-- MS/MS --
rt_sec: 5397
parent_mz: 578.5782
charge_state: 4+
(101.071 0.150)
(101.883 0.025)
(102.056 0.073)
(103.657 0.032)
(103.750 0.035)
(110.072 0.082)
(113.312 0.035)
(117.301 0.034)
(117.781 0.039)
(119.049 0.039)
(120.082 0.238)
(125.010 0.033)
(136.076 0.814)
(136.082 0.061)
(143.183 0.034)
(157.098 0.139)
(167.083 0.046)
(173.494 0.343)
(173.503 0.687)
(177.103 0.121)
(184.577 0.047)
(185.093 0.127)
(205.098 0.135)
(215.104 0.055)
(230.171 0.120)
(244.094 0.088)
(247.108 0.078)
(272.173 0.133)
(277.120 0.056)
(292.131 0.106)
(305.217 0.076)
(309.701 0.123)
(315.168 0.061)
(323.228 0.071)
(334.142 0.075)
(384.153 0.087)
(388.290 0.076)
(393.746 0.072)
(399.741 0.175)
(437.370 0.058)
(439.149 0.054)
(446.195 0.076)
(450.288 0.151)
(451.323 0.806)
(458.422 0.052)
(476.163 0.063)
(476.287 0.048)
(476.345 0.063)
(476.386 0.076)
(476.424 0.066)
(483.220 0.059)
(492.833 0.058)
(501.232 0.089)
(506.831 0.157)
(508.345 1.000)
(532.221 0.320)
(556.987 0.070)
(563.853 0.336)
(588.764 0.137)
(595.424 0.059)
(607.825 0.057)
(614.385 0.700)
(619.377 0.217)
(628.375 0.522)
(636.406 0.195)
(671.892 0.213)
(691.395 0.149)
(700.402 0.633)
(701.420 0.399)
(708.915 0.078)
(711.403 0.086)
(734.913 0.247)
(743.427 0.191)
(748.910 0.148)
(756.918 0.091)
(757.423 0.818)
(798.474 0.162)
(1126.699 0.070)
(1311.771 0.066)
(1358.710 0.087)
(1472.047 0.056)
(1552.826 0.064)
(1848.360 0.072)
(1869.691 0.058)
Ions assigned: 451.323: y1, 614.385: y2, 701.420: y3, 798.474: y4, 399.741: y4 2+, 393.746: b4 2+, 450.288: b5 2+, 506.831: b6 2+, 1126.699: b7, 563.853: b7 2+, 628.375: b8 2+, 671.892: b9 2+, 700.402: b10 2+, 757.423: b11 2+, 691.395: b10-H2O 2+, 748.910: b11-NH3 2+, 157.098: internal-PS-CO, 167.083: internal-PS-H2O, 185.093: internal-PS, 244.094: internal-NE, 102.056: imm E, 136.076: imm Y, 305.217: tag ion
Peptide matches:
1. (+304.21)-VRPEIINESGNPSYK(+304.21) - confident
Molecular formula: C90[13C]14H169N23[15N]4O31
Calculated mass: 2310.2829 Da
Precursor error: +0.3 ppm
Intensity explained: 49%
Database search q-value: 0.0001
From protein: Thioredoxin domain-containing protein 12 (Txndc12, Q9CQU0)

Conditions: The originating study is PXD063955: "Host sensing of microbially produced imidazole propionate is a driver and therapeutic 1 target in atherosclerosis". Species: Mus musculus. Cells lysed in 2% SDS/TCEP buffer with protease and phosphatase inhibitors, boiled, clarified; protein digested and analysed by LC-MS/MS on an Orbitrap Fusion, likely isobaric-labelled multiplexes with peptide fractions. Peptides were produced with trypsin as the protease. Mass spectrometer: Orbitrap Fusion. Fragmentation method: HCD.